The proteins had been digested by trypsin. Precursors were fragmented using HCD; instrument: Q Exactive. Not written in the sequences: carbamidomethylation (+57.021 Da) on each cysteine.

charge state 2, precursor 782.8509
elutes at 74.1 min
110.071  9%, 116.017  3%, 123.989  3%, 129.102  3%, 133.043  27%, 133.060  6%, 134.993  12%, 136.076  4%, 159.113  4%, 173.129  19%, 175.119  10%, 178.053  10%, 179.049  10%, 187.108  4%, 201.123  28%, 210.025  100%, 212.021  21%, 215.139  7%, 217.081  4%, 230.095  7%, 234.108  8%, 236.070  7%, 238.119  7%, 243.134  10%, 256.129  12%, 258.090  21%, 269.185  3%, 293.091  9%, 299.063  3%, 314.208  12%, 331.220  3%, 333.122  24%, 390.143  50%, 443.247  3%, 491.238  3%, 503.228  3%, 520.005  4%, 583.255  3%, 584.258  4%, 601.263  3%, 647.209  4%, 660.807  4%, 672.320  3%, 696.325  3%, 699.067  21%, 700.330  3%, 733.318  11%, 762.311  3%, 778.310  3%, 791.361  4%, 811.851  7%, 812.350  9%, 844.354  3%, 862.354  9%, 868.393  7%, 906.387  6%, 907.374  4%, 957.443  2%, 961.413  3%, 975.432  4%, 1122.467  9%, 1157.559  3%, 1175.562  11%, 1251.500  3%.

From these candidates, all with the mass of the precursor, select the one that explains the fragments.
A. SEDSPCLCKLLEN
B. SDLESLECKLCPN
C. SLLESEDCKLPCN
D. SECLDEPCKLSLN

Candidate C: SLLESEDCKLPCN.

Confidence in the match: 0.99
Fragment assignments: 133.060: y1+; 293.091: y2+; 390.143: y3+; 503.228: y4+; 791.361: y6+; 906.387: y7+; 1122.467: y9+; 1251.500: y10+; 201.123: b2+; 314.208: b3+; 443.247: b4+; 1175.562: b10+; 1157.559: b10-H2O+; 173.129: a2+; 133.043: C(cam) immonium